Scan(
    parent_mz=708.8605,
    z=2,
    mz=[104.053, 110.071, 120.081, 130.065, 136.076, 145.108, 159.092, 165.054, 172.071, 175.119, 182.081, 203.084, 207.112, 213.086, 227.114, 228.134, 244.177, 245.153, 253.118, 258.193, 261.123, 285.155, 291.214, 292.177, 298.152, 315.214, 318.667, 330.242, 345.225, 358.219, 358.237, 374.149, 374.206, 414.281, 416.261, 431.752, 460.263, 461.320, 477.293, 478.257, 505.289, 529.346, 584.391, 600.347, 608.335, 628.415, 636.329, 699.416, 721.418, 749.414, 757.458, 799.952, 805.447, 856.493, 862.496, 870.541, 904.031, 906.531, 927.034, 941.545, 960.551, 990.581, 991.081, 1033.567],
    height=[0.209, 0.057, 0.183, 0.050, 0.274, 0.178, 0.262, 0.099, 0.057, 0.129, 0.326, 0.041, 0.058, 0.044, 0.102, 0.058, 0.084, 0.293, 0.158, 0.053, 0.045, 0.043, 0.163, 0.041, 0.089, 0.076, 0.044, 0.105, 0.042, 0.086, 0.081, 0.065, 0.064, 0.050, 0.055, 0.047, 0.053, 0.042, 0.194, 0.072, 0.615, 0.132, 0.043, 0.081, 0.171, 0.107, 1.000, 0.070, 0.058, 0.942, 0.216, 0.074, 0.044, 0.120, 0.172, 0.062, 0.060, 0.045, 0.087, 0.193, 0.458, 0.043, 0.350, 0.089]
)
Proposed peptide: [iTRAQ4plex]-VNFMIIGGGMAY
Match confidence: 99%
Modifications: an iTRAQ 4-plex tag on the N-terminus; Bonds covered: 9 of 11; From protein: Phosphoglycerate kinase 2 (Pgk2, P09041); Precursor neutral mass: 1415.706 Da; Peptide ends: one end was not made by the enzyme
Assigned peaks:
| m/z | ion |
|---|---|
| 636.329 | b4 |
| 749.414 | b5 |
| 505.289 | b3 |
| 182.081 | y1 |
| 136.076 | immonium Y |
| 104.053 | immonium M |
| 477.293 | a3 |
| 120.081 | immonium F |
| 145.108 | whole tag |
| 862.496 | b6 |
| 608.335 | a4 |
| 253.118 | y2 |
| 1033.567 | b9 |
| 358.219 | b2 |
| 244.177 | b1 |
| 228.134 | internal IGG |
| 721.418 | a5 |
| 172.071 | internal GGG |
| 285.155 | internal IGGG |
| 203.084 | internal MA |

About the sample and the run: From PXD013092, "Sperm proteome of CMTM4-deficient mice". The sample originates from Mus musculus. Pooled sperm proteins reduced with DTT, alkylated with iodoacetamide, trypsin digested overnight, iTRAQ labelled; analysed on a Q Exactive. Digestion of the proteins employed trypsin. Instrument for these spectra: Q Exactive.